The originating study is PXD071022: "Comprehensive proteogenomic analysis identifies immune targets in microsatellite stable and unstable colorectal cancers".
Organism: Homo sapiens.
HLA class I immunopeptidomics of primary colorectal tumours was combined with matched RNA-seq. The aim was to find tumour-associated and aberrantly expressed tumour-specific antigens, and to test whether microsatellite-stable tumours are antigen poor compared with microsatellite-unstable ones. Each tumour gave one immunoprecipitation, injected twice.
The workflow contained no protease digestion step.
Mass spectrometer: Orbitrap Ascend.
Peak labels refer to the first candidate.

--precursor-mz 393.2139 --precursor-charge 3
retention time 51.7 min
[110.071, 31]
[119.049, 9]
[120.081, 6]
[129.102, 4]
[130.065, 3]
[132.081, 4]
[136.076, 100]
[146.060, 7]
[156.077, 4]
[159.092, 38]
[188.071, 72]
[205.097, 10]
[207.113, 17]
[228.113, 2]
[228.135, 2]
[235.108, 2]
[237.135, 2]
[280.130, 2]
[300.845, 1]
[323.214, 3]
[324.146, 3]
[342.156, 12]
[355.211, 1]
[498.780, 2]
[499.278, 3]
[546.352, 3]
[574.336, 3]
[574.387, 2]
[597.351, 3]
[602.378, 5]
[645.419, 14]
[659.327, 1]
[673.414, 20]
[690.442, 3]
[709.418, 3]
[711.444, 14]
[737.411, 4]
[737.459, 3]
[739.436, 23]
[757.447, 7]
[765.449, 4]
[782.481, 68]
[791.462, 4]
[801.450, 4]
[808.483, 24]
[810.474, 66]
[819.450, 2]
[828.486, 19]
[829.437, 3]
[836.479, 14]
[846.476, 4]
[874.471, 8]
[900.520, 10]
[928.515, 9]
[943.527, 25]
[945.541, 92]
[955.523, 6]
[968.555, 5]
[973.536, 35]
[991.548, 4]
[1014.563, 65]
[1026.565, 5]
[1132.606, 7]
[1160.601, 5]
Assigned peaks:
205.097,y1+
342.156,y2+
659.327,y5+
943.527,y7+
1014.563,y8+
235.108,b2+
737.411,b6+
836.479,b7+
973.536,b8+
324.146,y2-H2O+
819.450,b7-NH3+
955.523,b8-H2O+
207.113,a2+
709.418,a6+
808.483,a7+
945.541,a8+
110.071,imm(H)
120.081,imm(F)
136.076,imm(Y)
159.092,imm(W)
Plausible peptides:
#1 YAKRAFVHW | confident
Mods: none | Precursor error: +0.5 ppm | Explained intensity: 52% | Bonds covered: 6 of 8 | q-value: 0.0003 | Observed mass: 1176.620 Da